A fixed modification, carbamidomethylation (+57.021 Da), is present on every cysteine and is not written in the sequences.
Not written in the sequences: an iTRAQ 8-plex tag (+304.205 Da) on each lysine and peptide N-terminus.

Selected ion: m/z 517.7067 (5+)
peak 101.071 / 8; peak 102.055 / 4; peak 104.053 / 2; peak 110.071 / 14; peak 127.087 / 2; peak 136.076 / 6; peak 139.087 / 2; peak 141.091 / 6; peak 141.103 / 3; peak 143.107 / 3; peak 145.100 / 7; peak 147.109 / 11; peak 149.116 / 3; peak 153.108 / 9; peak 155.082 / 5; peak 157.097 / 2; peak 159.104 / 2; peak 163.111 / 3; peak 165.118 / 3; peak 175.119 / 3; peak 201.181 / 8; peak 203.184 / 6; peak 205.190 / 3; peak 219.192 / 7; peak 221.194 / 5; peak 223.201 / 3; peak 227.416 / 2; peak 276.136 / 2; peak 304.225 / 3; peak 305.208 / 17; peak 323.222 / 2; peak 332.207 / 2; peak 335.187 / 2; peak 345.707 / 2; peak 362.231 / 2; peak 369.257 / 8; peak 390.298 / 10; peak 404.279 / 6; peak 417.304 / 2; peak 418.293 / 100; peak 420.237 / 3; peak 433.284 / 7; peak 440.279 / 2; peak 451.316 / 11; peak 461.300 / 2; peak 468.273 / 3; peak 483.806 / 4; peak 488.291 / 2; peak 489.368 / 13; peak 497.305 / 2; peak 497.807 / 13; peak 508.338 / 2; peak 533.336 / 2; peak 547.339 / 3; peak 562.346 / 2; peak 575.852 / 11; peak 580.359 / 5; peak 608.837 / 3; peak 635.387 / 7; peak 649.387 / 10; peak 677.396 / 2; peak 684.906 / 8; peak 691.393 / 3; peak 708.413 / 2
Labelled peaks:
m/z 451.32: y1
m/z 580.36: y2
m/z 708.41: y3
m/z 488.29: y6++
m/z 369.26: b1++
m/z 433.28: b2++
m/z 497.81: b3++
m/z 547.34: b4++
m/z 575.85: b5++
m/z 649.39: b6++
m/z 684.91: b7++
m/z 562.35: y2-H2O
m/z 691.39: y3-NH3
m/z 345.71: y3-H2O++
m/z 101.07: Q immonium
m/z 102.06: E immonium
m/z 305.21: cleaved tag
Peptide call: KQEVGFALQPGLQEK - confident
Modified residues: only the fixed ones
Chemical formula: C96[13C]21H194N29[15N]3O32
Monoisotopic mass: 2583.5153 Da
Mass error: -7.0 ppm
Observed mass: 2583.497 Da
Stretches of unproven order: L8-Q9, P10-L12

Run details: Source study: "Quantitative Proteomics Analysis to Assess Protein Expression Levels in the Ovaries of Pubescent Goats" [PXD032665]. The sample was prepared from Capra hircus. Sample details: strain: Anhui white goat; material: ovary; itraq mix: prepubertal and pubertal ovaries. Digested with trypsin. What were the spectra measured on? Q Exactive HF.